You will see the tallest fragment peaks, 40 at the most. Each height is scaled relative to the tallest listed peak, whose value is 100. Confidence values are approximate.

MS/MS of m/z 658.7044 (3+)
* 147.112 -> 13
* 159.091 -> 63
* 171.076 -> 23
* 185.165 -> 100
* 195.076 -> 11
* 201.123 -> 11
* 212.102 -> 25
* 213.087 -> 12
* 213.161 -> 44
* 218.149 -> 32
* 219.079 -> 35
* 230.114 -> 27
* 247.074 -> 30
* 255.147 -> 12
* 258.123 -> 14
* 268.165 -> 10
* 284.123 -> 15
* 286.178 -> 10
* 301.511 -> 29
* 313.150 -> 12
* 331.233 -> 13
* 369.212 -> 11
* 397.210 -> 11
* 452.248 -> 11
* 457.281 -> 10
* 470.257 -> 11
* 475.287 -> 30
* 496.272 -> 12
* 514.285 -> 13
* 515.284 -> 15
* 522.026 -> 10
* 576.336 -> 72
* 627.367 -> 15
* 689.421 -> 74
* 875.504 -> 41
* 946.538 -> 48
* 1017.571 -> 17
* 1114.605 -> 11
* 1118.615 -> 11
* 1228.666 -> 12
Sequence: LVETALTQTAAWLTGSLAK (firm)
Modified residues: none
Formula: C89H148N22O28
Theoretical neutral mass: 1973.0833 Da
Error: +4.1 ppm
Intensity explained: 74%
Backbone bonds with an ion: 13 of 18
Measured neutral mass: 1973.091 Da
Stretches of unproven order: L1-V2, E3-A5, T7-Q8, G15-S16
Fragment ions:
y1 147.112
y2 218.149
y3 331.233
y5 475.287
y6 576.336
y7 689.421
y8 875.504
y9 946.538
y10 1017.571
y11 1118.615
b2 213.161
b5 514.285
b6 627.367
y2-NH3 201.123
y5-H2O 457.281
y12-H2O 1228.666
b5-H2O 496.272
a2 185.165
internal-TQ-H2O 212.102
internal-TQ 230.114
internal-AW 258.123
internal-TAL-H2O 268.165
internal-TAL 286.178
Imm-W 159.091

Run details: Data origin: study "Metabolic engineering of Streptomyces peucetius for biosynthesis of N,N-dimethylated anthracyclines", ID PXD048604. The sample was obtained from Streptomyces peucetius subsp. caesius. Proteins were subjected to digestion with trypsin. Acquisition details: instrument Q Exactive HF, fragmentation HCD.